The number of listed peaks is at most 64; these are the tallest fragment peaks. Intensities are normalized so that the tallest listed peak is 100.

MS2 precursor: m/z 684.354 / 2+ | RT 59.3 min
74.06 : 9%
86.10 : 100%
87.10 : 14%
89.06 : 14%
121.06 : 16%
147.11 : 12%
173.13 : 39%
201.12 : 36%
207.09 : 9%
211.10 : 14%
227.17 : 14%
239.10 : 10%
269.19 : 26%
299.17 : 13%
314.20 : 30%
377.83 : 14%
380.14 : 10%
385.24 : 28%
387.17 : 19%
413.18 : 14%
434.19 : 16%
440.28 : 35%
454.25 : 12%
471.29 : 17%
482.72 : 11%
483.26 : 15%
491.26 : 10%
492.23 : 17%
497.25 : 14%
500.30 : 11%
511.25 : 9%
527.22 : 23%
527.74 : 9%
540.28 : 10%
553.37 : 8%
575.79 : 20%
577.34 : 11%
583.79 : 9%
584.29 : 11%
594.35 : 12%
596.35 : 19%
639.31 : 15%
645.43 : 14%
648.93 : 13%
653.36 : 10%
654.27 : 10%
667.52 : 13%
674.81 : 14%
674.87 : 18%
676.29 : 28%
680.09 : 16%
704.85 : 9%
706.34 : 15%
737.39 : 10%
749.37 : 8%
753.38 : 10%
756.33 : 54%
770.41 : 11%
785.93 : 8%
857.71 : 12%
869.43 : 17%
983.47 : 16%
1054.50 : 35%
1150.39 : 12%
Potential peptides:
1. SLIANLSAANCYK [very high, 99%]
Mods: none | Theoretical neutral mass: 1366.6915 Da | Source protein: Adenosine kinase (L484_013051, W9SI26) | Location: 130-142 | Precursor neutral mass: 1366.693 Da | Order not fixed by the main ion series: S1-L2, S7-A9, C11-Y12
Peak labels: y1 at 147.11, y3 at 413.18, y4 at 527.22, y7 at 756.33, y8 at 869.43, y9 at 983.47, y9^2 at 492.23, y10 at 1054.50, y10^2 at 527.74, y11^2 at 584.29, b2 at 201.12, b3 at 314.20, b4 at 385.24, y11-NH3^2 at 575.79, b6-H2O at 594.35, a2 at 173.13, int IAN at 299.17, imm. L/I at 86.10

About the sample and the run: Source organism: Morus alba. Experimental condition: material: suspension culture cells; extract: total protein, phenol extraction, tryptic digest; time: 72 h. enzyme=trypsin. Precursors were fragmented using CID; instrument: 6550 iFunnel Q-TOF LC/MS.